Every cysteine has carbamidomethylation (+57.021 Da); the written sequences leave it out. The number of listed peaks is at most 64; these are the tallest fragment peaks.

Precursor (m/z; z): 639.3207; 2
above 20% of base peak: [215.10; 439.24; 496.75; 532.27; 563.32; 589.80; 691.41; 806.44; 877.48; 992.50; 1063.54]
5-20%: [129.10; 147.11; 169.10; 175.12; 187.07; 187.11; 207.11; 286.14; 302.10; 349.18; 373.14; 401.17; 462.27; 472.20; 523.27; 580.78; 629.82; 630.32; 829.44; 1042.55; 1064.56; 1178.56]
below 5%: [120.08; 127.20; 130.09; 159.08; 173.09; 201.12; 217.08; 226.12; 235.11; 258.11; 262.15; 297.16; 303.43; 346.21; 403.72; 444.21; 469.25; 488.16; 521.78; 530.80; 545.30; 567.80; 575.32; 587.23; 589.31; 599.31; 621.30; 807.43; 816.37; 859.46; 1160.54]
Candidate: VDADADKTLSSR [very strong]
Calculated monoisotopic mass: 1276.6259 Da | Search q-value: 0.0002 | From protein: protein disulfide-isomerase (PDIL2-1, A0A2B4T1J6) | Taxon: Stylophora pistillata | Observed mass: 1276.627 Da | Residues the ladder does not order: none
Peak assignments:
175.12,y1
262.15,y2
349.18,y3
462.27,y4
563.32,y5
691.41,y6
346.21,y6(2+)
806.44,y7
403.72,y7(2+)
877.48,y8
439.24,y8(2+)
992.50,y9
496.75,y9(2+)
1063.54,y10
532.27,y10(2+)
1178.56,y11
215.10,b2
286.14,b3
401.17,b4
472.20,b5
587.23,b6
816.37,b8
545.30,y5-18
859.46,y8-18
523.27,y10-18(2+)
1160.54,y11-18
580.78,y11-18(2+)
187.11,a2
444.21,a5
630.32,precursor-18(2+)
159.08,internal DA-28
187.07,internal DA
201.12,internal LS
258.11,internal ADA
302.10,internal DAD
373.14,internal DADA

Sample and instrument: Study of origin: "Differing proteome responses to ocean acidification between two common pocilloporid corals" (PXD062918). Derived from Stylophora pistillata. Conditions of this sample: material: whole body tissue; treatment: seawater pCO2 ~480 ppm (control); time: 62 days; medium: seawater at 28 C; method: Q Exactive HF, label-free. Digestion enzyme: trypsin. Peptide fragmentation: HCD.